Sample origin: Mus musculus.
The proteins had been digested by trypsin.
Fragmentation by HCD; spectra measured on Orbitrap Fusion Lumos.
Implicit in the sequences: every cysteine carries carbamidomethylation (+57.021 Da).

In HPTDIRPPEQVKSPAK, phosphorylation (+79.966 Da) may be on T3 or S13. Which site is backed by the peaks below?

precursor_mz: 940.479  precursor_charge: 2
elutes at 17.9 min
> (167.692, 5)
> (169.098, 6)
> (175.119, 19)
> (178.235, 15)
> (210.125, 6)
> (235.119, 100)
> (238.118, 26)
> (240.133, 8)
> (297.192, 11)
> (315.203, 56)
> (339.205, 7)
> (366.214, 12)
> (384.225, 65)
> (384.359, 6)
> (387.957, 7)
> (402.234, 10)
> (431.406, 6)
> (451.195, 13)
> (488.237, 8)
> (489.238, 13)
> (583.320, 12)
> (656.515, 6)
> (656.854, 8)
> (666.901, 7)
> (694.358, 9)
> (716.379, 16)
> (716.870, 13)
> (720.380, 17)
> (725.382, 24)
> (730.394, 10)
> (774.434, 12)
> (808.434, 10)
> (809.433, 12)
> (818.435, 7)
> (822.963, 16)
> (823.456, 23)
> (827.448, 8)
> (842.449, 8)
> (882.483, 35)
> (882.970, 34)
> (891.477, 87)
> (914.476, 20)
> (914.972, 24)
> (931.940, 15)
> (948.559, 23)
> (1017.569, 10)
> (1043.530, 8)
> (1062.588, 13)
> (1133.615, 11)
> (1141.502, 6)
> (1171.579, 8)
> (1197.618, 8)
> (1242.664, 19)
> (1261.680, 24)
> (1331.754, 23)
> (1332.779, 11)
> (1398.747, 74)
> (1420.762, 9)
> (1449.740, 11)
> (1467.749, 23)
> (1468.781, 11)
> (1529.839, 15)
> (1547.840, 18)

It is on S13, making the peptide HPTDIRPPEQVKS[+79.9663]PAK. The evidence from b6 at 720.380, b8 at 914.476 and b12 at 1398.747 fits S13 and not T3.

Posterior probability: 0.99
Ions assigned:
| m/z | ion |
|---|---|
| 315.203 | y3 |
| 235.119 | b2 |
| 451.195 | b4 |
| 720.380 | b6 |
| 914.476 | b8 |
| 1043.530 | b9 |
| 1171.579 | b10 |
| 1398.747 | b12 |
| 297.192 | y3-H2O |
| 384.225 | y4-H3PO4 |
| 1062.588 | y10-H3PO4 |
| 1331.754 | y12-H3PO4 |
| 1547.840 | y14-H3PO4 |
| 774.434 | y14-H3PO4++ |
| 822.963 | y15-H3PO4++ |
| 1467.749 | b13-H3PO4 |
| 818.435 | b15-H3PO4++ |
| 891.477 | parent-H3PO4++ |
| 169.098 | int. PA |
| 583.320 | int. PTDIR |